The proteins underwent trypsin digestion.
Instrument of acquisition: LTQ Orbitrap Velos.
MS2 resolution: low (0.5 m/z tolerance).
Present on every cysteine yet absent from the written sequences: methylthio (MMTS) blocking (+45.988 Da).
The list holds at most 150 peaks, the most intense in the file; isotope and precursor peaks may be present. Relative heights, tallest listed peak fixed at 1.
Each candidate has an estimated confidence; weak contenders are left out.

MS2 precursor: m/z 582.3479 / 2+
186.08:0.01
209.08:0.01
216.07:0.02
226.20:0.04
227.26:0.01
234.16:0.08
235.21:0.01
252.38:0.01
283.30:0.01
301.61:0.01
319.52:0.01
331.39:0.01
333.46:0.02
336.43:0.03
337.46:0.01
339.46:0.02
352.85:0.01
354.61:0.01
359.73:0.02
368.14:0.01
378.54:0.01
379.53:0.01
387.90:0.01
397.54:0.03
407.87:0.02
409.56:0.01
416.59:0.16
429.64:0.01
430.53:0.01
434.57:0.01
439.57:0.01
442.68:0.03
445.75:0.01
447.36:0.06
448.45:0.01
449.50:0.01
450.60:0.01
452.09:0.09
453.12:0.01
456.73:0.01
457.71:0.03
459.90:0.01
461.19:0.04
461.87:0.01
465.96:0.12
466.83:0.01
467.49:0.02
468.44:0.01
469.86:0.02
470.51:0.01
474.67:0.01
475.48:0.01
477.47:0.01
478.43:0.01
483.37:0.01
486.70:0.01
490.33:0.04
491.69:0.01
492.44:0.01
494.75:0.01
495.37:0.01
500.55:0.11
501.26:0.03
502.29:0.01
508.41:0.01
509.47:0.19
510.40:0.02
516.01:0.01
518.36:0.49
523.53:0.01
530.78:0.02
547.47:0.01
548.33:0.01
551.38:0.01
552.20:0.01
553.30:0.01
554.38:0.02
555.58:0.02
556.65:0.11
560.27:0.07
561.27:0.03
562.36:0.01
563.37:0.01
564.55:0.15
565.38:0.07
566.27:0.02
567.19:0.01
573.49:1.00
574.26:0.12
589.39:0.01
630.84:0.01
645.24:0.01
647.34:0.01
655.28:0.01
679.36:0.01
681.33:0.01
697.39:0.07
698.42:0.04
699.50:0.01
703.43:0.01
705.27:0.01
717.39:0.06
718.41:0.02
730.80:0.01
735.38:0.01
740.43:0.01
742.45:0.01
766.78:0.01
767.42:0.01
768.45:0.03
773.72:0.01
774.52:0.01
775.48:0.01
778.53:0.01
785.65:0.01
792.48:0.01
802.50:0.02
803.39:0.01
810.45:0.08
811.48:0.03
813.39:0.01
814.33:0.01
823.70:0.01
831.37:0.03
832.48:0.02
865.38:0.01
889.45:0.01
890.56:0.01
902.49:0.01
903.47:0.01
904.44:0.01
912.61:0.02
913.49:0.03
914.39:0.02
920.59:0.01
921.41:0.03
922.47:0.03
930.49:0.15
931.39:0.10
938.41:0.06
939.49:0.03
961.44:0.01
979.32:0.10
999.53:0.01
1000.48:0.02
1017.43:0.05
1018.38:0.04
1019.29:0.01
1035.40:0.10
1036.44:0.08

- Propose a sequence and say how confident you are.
  KPQILHNVSK - very high, 99%

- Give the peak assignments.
  234.16: y2; 447.36: y4; 697.39: y6; 810.45: y7; 938.41: y8; 469.86: y8++; 1035.40: y9; 518.36: y9++; 226.20: b2; 717.39: b6; 831.37: b7; 416.59: b7++; 930.49: b8; 465.96: b8++; 216.07: y2-H2O; 921.41: y8-NH3; 913.49: b8-NH3; 1000.48: b9-NH3; 509.47: b9++ or y9-H2O++; 573.49: parent-H2O++; 448.45: y4 isotope; 698.42: y6 isotope; 718.41: b6 isotope; 811.48: y7 isotope; 914.39: b8-NH3 isotope; 931.39: b8 isotope; 939.49: y8 isotope; 1036.44: y9 isotope

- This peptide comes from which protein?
  Myosin tail domain-containing protein (BEMITA_LOCUS10627, A0A9P0ADE7), residues 163 to 172.